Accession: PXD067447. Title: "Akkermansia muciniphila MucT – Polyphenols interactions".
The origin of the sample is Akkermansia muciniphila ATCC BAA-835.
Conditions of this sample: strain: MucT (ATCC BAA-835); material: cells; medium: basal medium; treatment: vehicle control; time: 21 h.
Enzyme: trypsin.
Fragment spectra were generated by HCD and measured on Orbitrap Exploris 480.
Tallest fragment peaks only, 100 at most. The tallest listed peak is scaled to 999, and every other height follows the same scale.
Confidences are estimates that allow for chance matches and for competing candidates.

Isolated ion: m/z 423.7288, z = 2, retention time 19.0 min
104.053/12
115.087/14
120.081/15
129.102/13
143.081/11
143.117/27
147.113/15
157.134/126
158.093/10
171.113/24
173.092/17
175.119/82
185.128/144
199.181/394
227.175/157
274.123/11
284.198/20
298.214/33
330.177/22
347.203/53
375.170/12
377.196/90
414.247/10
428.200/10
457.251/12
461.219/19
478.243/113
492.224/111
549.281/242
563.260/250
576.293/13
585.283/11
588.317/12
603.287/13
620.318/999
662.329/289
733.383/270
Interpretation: LAVADAMR (firm)
Formula: C35H63N11O11S
Bonds covered: 5 of 7
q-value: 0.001
Observed mass: 845.443 Da
Order not fixed by the main ion series: L1-A2, A6-M7
Annotation:
| m/z | ion |
|---|---|
| 662.329 | y6 |
| 563.260 | y5 |
| 185.128 | b2 |
| 157.134 | a2 |
| 492.224 | y4 |
| 377.196 | y3 |
| 175.119 | y1 |
| 284.198 | b3 |
| 104.053 | imm. M |
| 158.093 | y1-NH3 |
Apparently also in the isolation window: LLAAMTAR (2+), giving b2 227.175, b3 298.214, y3 347.203, y4 478.243, y5 549.281, y6 620.318